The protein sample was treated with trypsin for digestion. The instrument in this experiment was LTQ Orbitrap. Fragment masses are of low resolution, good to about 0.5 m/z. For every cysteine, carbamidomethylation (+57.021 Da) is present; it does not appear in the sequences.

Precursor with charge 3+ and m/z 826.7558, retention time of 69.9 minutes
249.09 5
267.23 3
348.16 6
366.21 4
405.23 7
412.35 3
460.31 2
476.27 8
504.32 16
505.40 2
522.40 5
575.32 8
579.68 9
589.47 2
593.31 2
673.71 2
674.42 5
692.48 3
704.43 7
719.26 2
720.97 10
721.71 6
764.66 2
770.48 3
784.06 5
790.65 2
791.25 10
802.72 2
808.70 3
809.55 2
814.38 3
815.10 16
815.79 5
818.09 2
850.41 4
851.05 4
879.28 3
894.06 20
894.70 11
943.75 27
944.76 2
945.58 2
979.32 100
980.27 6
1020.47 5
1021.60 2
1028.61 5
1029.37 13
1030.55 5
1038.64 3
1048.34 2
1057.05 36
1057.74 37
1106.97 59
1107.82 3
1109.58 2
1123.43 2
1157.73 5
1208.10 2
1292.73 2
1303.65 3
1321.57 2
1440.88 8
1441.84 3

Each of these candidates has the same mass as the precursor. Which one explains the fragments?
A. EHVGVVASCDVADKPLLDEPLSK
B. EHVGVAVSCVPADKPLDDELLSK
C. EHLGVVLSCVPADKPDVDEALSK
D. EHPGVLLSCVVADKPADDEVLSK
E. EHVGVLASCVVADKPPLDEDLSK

Candidate B. How many b and y ions match? 12 for A, 25 for B, 6 for C, 8 for D and 9 for E.

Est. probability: 99%
Annotated peaks: b2-H2O 249.09; b2 267.23; b3-H2O 348.16; b3 366.21; b4-H2O 405.23; y4 460.31; b5-H2O 504.32; b5-H2O M+1 505.40; b5 522.40; b6-H2O 575.32; y10(2+) 579.68; y5 589.47; b6 593.31; b7-H2O 674.42; b7 692.48; y6 704.43; y13(2+) 720.97; y14(2+) 770.48; y15(2+) 850.41; y16(2+) 894.06; y17(2+) 943.75; y18(2+) 979.32; y19(2+) 1028.61; b10 1038.64; y20(2+) 1057.05; y21(2+) 1106.97; b13-H2O 1303.65; b13 1321.57; y13 1440.88; y13 M+1 1441.84